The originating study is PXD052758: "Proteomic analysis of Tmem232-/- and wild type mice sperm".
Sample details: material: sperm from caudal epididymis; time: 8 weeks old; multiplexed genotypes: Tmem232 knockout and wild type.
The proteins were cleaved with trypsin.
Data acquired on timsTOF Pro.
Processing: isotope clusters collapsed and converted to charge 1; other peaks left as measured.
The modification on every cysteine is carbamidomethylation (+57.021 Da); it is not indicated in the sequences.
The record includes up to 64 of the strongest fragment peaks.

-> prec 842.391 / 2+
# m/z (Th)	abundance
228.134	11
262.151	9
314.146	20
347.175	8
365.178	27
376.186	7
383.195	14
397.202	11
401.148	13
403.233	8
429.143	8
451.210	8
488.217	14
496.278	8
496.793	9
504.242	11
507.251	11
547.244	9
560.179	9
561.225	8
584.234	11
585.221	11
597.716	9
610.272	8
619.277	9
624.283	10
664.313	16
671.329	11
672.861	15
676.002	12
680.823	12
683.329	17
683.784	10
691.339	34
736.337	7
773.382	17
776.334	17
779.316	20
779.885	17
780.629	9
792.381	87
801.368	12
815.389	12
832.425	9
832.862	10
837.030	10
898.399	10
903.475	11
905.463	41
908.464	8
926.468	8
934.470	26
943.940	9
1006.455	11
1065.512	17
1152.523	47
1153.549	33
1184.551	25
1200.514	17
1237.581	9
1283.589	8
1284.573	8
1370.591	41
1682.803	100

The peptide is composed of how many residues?
Residues: 16.

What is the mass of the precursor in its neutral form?
It is 1682.767 Da, since (m/z − 1.00728) × 2 gives that value.

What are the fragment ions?
262.151  y2
383.195  b4-H2O
619.277  b6
691.339  y7
779.316  b7
792.381  y8
905.463  y9
1065.512  y10
1152.523  y11
1283.589  y12
1370.591  y13

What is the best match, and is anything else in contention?
  EAISMSCITN(deam)GSGISR [good, 90%]

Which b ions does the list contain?
b6 and b7.

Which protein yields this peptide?
Echinoderm microtubule-associated protein-like 4 (Eml4, Q3UMY5), residues 76 to 91.

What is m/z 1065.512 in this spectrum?
m/z 1065.512 is y10: the last 10 residues (CITNGSGISR), charge 1+.